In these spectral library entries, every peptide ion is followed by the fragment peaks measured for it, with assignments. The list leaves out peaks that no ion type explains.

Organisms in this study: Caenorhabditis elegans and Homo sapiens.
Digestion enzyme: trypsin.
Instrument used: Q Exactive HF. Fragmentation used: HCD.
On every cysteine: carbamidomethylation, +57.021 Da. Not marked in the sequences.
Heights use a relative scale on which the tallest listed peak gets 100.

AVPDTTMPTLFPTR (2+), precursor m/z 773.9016
120.081 21 Imm-F
143.118 41 a2
171.113 34 b2
175.119 23 y1
276.167 12 y2
296.123 11 int. PDT-18
314.135 22 int. PDT
356.194 5 y3-17
373.219 17 y3
520.292 10 y4
734.423 5 y6
831.474 100 y7
962.512 21 y8
1063.555 12 y9
1164.604 14 y10
1279.636 10 y11
1376.697 14 y12
Confidence in the match: 99%

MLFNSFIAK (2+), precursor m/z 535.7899
84.081 10 Imm-K-17
86.097 100 Imm-L/I
87.056 2 Imm-N
104.053 31 Imm-M
120.081 38 Imm-F
129.102 19 y1-18
130.086 10 y1-17
147.113 20 y1
157.133 3 int. IA-28
185.128 4 int. IA
200.139 4 y2-18
201.124 16 y2-17
217.137 77 a2
218.151 10 y2
233.164 5 int. LF-28
235.108 4 int. SF
245.131 11 b2
261.159 3 int. LF
262.119 7 int. FN
330.179 2 int. SFI-18
331.141 6 int. FNS-18
331.234 8 y3
348.191 3 int. SFI
349.150 14 int. FNS
405.211 3 y7-17^2+
462.233 3 int. LFNS
478.297 2 y4
496.219 2 int. FNSF
565.332 4 y5
679.379 8 y6
826.446 14 y7
939.524 3 y8
Confidence in the match: 99%

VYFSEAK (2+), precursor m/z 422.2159
72.081 93 Imm-V
84.045 7 Imm-E-18
84.081 15 Imm-K-17
102.055 8 Imm-E
120.081 23 Imm-F
129.103 24 y1-18
130.086 10 y1-17
136.076 100 Imm-Y
147.113 24 y1
183.078 3 int. EA-18
200.140 6 y2-18
201.087 4 int. EA
201.124 9 y2-17
207.113 3 int. FS-28
218.150 32 y2
235.108 5 int. FS
235.144 56 a2
263.139 7 b2
270.107 2 int. SEA-18
283.144 6 int. YF-28
288.120 5 int. SEA
311.138 5 int. YF
329.181 7 y3-18
346.139 10 int. FSE-18
347.194 4 y3
364.152 6 int. FSE
434.225 16 y4
435.185 4 int. FSEA
563.282 2 y5-18
581.293 28 y5
744.350 10 y6
Confidence in the match: 99%

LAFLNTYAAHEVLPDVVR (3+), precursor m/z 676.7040
157.134 98 a2
175.119 44 y1
185.129 100 b2
188.103 10 int. NT-28
191.118 19 int. AF-28
198.087 9 int. NT-18
207.113 10 int. YA-28
209.103 12 int. AH
216.098 25 int. NT
219.113 20 int. AF
228.133 12 int. LN
233.165 64 int. FL-28
235.108 6 int. YA
237.123 7 int. TY-28
257.160 5 y2-17
261.160 27 int. FL
265.118 8 int. TY
267.110 12 int. HE
274.188 6 y2
280.141 9 int. AAH
293.171 7 y5^2+
311.171 10 int. LNT-18
312.156 8 int. PDV
329.182 14 int. LNT
332.197 49 b3
336.155 8 int. TYA
338.146 10 int. AHE
361.150 10 int. NTY-18
366.177 9 int. HEV
373.256 78 y3
375.203 10 int. FLN
379.160 16 int. NTY
409.183 8 int. AAHE
411.222 6 int. PDVV
446.241 5 int. AFLN
450.198 12 int. NTYA
476.252 5 int. FLNT
479.260 7 int. HEVL
488.282 8 y4
532.298 43 y9^2+
567.819 12 y10^2+
568.313 16 y5-17
585.336 94 y5
603.337 13 y11^2+
684.870 21 y12^2+
698.420 53 y6
735.396 26 y13^2+
783.411 11 y14-18^2+
783.903 22 y14-17^2+
792.414 53 y14^2+
797.490 76 y7
840.438 12 y15-17^2+
848.957 38 y15^2+
908.518 10 y8-18
913.478 6 y16-18^2+
922.487 23 y16^2+
926.532 91 y8
958.003 8 y17^2+
1063.589 87 y9
1134.627 55 y10
1205.663 54 y11
1368.733 23 y12
1583.819 8 y14
Confidence in the match: 99%

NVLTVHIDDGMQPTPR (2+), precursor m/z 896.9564
158.093 7 y1-17
175.119 36 y1
186.124 77 a2
197.129 18 int. LT-18
201.123 11 int. TV
214.119 97 b2
215.139 11 int. LT
223.156 14 int. HI-28
229.118 27 int. ID
237.135 8 int. VH
251.149 13 int. HI
255.144 13 y2-17
272.172 14 y2
327.203 36 b3
338.181 11 int. TVH
366.178 6 int. HID
410.239 50 b4-18
428.249 23 b4
451.268 8 int. LTVH
470.272 24 y4
481.207 8 int. HIDD
509.309 20 b5-18
598.329 6 y5
633.800 54 y11^2+
636.383 6 a6
664.385 17 b6
733.857 9 y13^2+
786.394 61 y7
790.400 20 y14^2+
901.422 29 y8
1016.448 63 y9
1129.532 62 y10
1266.589 100 y11
1323.633 6 b12
1365.656 28 y12
1466.704 36 y13
1579.786 18 y14
Confidence in the match: 99%